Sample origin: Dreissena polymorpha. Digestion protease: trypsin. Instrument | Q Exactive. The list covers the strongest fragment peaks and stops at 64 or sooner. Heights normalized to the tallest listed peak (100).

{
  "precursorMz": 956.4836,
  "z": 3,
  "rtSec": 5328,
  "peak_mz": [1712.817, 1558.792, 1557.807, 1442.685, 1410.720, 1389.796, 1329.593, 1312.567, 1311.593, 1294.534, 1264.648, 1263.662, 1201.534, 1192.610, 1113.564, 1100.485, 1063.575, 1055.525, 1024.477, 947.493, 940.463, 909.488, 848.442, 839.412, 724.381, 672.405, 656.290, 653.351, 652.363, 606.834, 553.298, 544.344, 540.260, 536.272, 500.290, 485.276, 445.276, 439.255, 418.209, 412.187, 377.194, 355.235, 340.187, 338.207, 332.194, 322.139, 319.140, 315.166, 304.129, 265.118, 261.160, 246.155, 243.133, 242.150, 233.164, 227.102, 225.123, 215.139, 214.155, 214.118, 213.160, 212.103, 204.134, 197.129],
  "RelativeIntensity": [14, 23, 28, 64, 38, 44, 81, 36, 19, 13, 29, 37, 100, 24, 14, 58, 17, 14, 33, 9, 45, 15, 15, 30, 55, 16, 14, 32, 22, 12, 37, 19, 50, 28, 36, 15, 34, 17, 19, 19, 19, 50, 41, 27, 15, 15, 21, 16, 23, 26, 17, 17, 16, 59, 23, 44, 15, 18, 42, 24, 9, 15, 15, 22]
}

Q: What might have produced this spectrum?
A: VNPELVGSLVFGNVIQTC[Carbamidomethyl]TDAIYMAR - 99%

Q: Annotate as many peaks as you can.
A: {"212.103": "internal-NP", "213.160": "internal-LV", "214.118": "b(2)", "214.155": "internal-IQ-CO", "215.139": "internal-EL-CO", "225.123": "internal-EL-H2O", "227.102": "internal-PE", "242.150": "internal-IQ", "243.133": "internal-EL", "246.155": "y(2)", "319.140": "internal-FGN", "340.187": "internal-PEL", "377.194": "y(3)", "418.209": "internal-VFGN", "439.255": "internal-PELV", "536.272": "b(5)-NH3", "540.260": "y(4)", "553.298": "b(5)", "652.363": "b(6)", "653.351": "y(5)", "656.290": "y(11)-H2O++", "724.381": "y(6)", "839.412": "y(7)", "909.488": "b(9)", "940.463": "y(8)", "1100.485": "y(9)", "1201.534": "y(10)", "1311.593": "y(11)-H2O", "1312.567": "y(11)-NH3", "1329.593": "y(11)", "1442.685": "y(12)", "1712.817": "y(15)"}